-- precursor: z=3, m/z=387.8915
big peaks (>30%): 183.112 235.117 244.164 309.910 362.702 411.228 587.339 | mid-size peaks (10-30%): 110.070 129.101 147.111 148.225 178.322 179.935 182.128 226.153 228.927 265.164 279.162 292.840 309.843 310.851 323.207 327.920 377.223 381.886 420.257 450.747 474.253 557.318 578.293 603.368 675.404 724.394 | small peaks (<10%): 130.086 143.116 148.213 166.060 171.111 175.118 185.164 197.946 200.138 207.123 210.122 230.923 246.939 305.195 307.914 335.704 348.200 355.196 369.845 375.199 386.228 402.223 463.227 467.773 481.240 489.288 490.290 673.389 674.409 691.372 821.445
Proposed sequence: QVLPHLTEPK [0.99]
Chemical formula: C53H88N14O15
Precursor mass error: -2.3 ppm
Explained intensity: 59%
Bonds covered: 7 of 9
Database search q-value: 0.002
Measured neutral mass: 1160.653 Da
Order not shown by the fragments: Q1-V2, T7-E8
Annotation:
147.111 y_1
244.164 y_2
474.253 y_4
587.339 y_5
724.394 y_6
362.702 y_6^2+
821.445 y_7
411.228 y_7^2+
467.773 y_8^2+
129.101 y_1-18
130.086 y_1-17
226.153 y_2-18
355.196 y_3-18
402.223 y_7-18^2+
210.122 b_2-18
323.207 b_3-18
420.257 b_4-18
557.318 b_5-18
279.162 b_5-18^2+
335.704 b_6-18^2+
386.228 b_7-18^2+
450.747 b_8-18^2+
200.138 a_2
381.886 p-18^3+
207.123 internal-PH-28
235.117 internal-PH
348.200 internal-LPH
481.240 internal-HLTE
578.293 internal-PHLTE
110.070 immonium H

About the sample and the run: The study covers Yarrowia lipolytica and Rhodotorula toruloides. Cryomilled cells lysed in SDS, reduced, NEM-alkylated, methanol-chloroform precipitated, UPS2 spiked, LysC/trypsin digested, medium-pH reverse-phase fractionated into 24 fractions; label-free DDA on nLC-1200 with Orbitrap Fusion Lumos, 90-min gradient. Experimental condition: strain: IFO0880; material: cells; method: label-free data-dependent acquisition, Orbitrap Fusion Lumos. Proteins were cut into peptides with trypsin. Fragmentation mode: HCD.